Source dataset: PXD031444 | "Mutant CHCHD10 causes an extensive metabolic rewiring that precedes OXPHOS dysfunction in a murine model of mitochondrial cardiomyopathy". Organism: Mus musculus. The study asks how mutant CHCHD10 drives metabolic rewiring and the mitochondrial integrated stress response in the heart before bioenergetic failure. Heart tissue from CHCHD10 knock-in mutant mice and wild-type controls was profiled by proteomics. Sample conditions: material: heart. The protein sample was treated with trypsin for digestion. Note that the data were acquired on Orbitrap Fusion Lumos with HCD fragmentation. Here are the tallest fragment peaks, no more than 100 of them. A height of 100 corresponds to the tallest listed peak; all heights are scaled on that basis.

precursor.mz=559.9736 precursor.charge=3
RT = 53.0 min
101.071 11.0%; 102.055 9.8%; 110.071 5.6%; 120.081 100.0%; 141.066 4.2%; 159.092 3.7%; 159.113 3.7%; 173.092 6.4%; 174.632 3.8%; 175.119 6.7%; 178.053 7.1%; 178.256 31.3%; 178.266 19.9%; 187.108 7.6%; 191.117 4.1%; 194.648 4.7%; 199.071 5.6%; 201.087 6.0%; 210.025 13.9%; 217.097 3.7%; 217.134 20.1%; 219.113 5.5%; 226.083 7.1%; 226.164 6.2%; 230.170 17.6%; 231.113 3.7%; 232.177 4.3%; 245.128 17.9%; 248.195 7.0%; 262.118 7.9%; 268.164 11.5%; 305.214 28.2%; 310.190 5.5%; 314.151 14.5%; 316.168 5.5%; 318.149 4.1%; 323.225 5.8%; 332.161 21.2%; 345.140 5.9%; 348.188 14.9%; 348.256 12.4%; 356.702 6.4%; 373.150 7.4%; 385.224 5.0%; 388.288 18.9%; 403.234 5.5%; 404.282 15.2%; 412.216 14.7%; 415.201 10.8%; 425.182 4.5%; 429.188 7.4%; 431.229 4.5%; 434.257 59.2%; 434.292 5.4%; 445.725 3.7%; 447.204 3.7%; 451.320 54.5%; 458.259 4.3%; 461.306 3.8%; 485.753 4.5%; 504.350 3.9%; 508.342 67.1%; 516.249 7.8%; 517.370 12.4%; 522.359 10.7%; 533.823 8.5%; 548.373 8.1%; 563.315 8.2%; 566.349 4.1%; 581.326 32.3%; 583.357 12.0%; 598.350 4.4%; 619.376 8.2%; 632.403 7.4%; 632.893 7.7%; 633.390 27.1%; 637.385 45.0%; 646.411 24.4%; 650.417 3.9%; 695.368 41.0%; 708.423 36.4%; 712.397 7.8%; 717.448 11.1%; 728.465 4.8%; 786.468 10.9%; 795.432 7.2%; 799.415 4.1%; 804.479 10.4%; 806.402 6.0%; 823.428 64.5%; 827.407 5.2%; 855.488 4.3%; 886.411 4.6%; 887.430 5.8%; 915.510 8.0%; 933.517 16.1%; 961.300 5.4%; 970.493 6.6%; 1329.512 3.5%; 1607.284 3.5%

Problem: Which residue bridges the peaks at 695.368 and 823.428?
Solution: A residue mass of 128.059, that of glutamine (Q), matches the observed gap of 128.060.

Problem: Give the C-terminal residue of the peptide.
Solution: K = lysine.

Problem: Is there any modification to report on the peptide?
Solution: Yes, record a TMTpro tag on the N-terminus and a TMTpro tag on K9.

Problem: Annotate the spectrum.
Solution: 451.320: y1 +K[TMTpro]; 226.164: y1^2; 508.342: y2 +G; 637.385: y3 +E; 708.423: y4 +A; 855.488: y5 +F; 434.257: b1 +[TMTpro]-E; 581.326: b2 +F; 695.368: b3 +N; 823.428: b4 +Q; 970.493: b5 +F; 434.292: y1-NH3; 619.376: y3-H2O; 310.190: y3-H2O^2; 563.315: b2-H2O; 806.402: b4-NH3; 795.432: a4; 173.092: AE-CO internal; 191.117: FA-CO internal; 201.087: AE internal; 219.113: FA internal; 262.118: FN internal; 101.071: imm Q; 102.055: imm E; 120.081: imm F; 305.214: cleaved tag

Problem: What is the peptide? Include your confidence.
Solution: [TMTpro]-EFNQFAEGK[TMTpro] (prob. 99%)